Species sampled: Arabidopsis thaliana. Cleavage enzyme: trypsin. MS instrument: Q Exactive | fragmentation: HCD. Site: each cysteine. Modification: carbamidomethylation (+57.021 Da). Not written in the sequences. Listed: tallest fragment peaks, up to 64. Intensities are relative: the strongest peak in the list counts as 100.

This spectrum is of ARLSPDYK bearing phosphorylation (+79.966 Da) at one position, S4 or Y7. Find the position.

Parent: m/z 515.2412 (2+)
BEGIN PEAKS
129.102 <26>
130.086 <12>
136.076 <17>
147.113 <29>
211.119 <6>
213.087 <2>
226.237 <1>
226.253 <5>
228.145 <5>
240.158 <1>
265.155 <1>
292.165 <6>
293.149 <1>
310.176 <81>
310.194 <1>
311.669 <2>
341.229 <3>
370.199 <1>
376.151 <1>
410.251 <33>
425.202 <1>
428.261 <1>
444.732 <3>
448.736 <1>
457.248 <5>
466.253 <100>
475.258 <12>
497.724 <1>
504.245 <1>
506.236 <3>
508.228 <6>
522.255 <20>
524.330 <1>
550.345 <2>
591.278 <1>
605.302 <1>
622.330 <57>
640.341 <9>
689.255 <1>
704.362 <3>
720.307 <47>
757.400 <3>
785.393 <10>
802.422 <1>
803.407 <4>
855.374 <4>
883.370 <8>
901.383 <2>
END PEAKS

The fragment evidence, y2 at 310.176, y4 at 522.255 and b6 at 720.307, agrees with S4 but not with Y7. The modification is assigned to S4: ARLS(+79.97)PDYK.

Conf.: very strong, 99%
Peaks accounted for:
147.113  y1
310.176  y2
425.202  y3
522.255  y4
689.255  y5
228.145  b2
341.229  b3
508.228  b4
720.307  b6
883.370  b7
129.102  y1-H2O
130.086  y1-NH3
292.165  y2-H2O
293.149  y2-NH3
504.245  y4-H2O
591.278  y5-H3PO4
704.362  y6-H3PO4
211.119  b2-NH3
410.251  b4-H3PO4
622.330  b6-H3PO4
311.669  b6-H3PO4^2
785.393  b7-H3PO4
855.374  a7
466.253  p-H3PO4^2
506.236  p-H2O^2
213.087  internal PD
376.151  internal PDY
136.076  imm. Y